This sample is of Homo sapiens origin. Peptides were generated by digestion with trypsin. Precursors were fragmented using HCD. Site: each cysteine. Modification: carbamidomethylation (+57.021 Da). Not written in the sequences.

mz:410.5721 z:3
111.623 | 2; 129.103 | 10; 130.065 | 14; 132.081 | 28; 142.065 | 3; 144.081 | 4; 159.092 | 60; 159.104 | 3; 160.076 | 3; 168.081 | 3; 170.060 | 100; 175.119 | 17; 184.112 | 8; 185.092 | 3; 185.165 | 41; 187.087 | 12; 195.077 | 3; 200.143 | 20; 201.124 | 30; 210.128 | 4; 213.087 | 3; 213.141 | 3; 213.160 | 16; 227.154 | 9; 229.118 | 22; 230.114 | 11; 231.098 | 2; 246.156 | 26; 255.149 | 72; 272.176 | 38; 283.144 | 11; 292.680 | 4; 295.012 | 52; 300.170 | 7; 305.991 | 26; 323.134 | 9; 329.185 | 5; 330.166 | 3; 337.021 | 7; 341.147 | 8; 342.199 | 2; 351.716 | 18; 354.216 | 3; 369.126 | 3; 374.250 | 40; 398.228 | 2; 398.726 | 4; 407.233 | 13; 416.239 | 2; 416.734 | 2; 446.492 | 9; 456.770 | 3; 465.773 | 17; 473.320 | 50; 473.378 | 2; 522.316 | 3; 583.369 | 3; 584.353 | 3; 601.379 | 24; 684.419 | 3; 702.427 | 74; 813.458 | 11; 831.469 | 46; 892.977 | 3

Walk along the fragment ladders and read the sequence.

Charge 3+ and m/z 410.5721 put the neutral mass of the precursor at 1228.694 Da.

y series (read from the C-terminus; start 19.018, water plus a proton):
y1 175.119: +156.101 = R
y2 246.156: +71.037 = A
y3 374.250: +128.094 = K
y4 473.320: +99.070 = V
y5 601.379: +128.059 = Q
y6 702.427: +101.048 = T
y7 831.469: +129.042 = E
How far from the last y ion to MH+? 398.23 = residues not identified by this step

What the steps support is {398.23}ETQVKAR; they leave the rest open.

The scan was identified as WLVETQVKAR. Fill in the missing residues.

WLV accounts for the 398.23 gap (calc. 398.232).
Total: 1228.693 Da calculated, 1228.694 Da from the precursor.

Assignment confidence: 99%
Assignments:
175.119  y1
246.156  y2
374.250  y3
473.320  y4
601.379  y5
702.427  y6
351.716  y6++
831.469  y7
416.239  y7++
465.773  y8++
522.316  y9++
300.170  b2
584.353  y5-NH3
292.680  y5-NH3++
684.419  y6-H2O
813.458  y7-H2O
407.233  y7-H2O++
456.770  y8-H2O++
272.176  a2
185.165  int. LV-CO
201.124  int. VE-CO
213.087  int. ET-H2O
213.160  int. LV
229.118  int. VE
230.114  int. TQ
231.098  int. ET
329.185  int. TQV
330.166  int. VET
159.092  imm(W)